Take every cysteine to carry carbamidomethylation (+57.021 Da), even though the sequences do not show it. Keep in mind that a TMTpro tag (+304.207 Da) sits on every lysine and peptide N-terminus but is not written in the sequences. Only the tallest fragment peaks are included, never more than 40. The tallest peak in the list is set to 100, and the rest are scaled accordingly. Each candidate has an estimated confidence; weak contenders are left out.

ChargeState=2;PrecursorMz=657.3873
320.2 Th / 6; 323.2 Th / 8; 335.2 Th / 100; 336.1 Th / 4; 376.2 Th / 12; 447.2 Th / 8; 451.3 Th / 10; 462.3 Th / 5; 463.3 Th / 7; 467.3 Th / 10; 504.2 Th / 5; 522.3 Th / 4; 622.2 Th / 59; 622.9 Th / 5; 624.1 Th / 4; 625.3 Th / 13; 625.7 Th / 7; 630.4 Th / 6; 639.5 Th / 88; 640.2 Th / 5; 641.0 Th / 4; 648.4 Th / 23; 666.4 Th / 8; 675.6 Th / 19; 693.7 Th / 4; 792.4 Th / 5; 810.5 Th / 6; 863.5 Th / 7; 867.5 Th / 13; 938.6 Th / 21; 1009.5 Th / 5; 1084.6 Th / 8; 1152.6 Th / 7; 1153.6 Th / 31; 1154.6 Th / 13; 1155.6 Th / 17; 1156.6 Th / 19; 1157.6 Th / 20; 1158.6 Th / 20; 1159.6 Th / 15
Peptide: AAGGSGSAK
Posterior probability: 0.99
Modifications: only the fixed ones
Monoisotopic mass: 1312.7596 Da
Error: +0.3 ppm
Backbone bonds with an ion: 6 of 8
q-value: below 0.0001
Protein match: VanW family protein (KY5_5233, A0A291QEW3)
Species: Streptomyces formicae
Observed mass: 1312.760 Da
Annotated peaks: 451.3 y1, 522.3 y2, 666.4 y4, 810.5 y6, 867.5 y7, 938.6 y8, 376.2 b1, 447.2 b2, 792.4 b7, 863.5 b8, 630.4 b5-H2O

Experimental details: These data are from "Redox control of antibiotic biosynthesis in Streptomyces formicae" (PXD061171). The sample originates from Streptomyces formicae. Sample details: material: whole-cell biomass; medium: SFM agar; time: 5 days growth. Proteins were cut into peptides with trypsin. Which instrument and fragmentation? Orbitrap Eclipse and CID. Low-resolution MS/MS; allow 0.5 m/z on fragment masses.